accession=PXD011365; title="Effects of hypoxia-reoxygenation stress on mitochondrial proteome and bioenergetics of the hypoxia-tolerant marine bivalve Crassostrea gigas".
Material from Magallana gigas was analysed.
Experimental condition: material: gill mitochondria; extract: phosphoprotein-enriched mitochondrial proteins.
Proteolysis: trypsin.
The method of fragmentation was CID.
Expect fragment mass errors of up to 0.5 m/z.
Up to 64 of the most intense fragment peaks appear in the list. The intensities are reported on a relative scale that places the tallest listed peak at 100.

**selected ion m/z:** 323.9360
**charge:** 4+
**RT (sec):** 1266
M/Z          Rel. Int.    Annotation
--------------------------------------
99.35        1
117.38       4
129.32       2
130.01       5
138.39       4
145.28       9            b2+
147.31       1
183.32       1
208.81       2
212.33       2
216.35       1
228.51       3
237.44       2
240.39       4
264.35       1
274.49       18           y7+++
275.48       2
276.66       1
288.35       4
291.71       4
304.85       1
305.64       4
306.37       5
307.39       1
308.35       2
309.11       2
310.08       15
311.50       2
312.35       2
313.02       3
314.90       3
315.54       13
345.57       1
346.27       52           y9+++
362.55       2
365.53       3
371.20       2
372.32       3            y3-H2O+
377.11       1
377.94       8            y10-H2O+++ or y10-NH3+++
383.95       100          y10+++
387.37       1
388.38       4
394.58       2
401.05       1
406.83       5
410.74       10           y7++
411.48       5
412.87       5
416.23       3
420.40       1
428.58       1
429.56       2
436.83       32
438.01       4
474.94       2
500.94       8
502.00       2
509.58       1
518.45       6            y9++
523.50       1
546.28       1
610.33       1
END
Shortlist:
1. GSLSKPLGYDKK (prob. 0.99)
Formula: C58H97N15O18
Monoisotopic mass: 1291.7136 Da
Intensity explained: 52%
Cleavages seen: 3 of 11
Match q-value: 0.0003
Measured neutral mass: 1291.715 Da